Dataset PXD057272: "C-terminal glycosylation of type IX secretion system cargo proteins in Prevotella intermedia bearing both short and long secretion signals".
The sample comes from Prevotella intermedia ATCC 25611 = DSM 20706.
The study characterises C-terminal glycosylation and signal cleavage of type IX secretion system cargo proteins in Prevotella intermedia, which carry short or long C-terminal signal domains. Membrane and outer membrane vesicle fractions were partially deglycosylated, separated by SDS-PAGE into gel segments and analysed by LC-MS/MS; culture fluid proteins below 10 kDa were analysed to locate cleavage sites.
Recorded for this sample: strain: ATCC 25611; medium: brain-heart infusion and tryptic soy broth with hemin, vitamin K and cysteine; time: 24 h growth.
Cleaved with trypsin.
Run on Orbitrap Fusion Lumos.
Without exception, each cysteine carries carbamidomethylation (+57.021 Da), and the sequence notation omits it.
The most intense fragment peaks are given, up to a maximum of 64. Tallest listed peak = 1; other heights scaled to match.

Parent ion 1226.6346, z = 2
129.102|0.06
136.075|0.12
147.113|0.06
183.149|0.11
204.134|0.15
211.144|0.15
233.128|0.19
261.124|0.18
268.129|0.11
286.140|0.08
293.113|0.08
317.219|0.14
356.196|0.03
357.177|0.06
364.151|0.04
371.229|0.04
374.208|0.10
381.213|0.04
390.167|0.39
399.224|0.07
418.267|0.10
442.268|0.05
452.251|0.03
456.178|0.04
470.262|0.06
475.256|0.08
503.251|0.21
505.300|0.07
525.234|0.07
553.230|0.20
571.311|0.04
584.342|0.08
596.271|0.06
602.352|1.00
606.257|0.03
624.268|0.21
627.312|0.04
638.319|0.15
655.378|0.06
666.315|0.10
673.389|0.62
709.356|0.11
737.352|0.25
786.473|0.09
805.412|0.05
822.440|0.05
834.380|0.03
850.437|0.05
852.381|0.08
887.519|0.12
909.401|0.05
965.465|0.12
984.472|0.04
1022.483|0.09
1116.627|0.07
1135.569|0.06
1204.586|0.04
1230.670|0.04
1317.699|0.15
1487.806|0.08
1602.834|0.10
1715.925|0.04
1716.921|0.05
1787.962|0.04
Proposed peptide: LPYEYALDGISNTQTIAPSTLGK - almost certain
Modified residues: none
Calculated mass: 2451.2533 Da
Intensity explained: 88%
Cleavages seen: 20 of 22
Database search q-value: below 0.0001
Precursor neutral mass: 2451.255 Da
Residues whose order the peaks leave open: L1-P2, T13-Q14
What each peak is: {"147.113": "y1", "204.134": "y2", "317.219": "y3", "418.267": "y4", "505.300": "y5", "602.352": "y6", "673.389": "y7", "786.473": "y8", "887.519": "y9", "1116.627": "y11", "1230.670": "y12", "1317.699": "y13", "1487.806": "y15", "1602.834": "y16", "1715.925": "y17", "211.144": "b2", "374.208": "b3", "503.251": "b4", "666.315": "b5", "737.352": "b6", "850.437": "b7", "965.465": "b8", "1022.483": "b9", "1135.569": "b10", "129.102": "y1-H2O", "584.342": "y6-H2O", "655.378": "y7-H2O", "356.196": "b3-H2O", "1204.586": "b11-H2O", "183.149": "a2", "475.256": "a4", "638.319": "a5", "709.356": "a6", "822.440": "a7", "233.128": "internal PY-CO", "261.124": "internal PY", "286.140": "internal LDG", "293.113": "internal YE", "357.177": "internal ALDG", "364.151": "internal EYA", "390.167": "internal PYE", "399.224": "internal LDGI", "456.178": "internal YEY", "553.230": "internal PYEY", "624.268": "internal PYEYA", "136.075": "immonium Y", "1716.921": "y17+i"}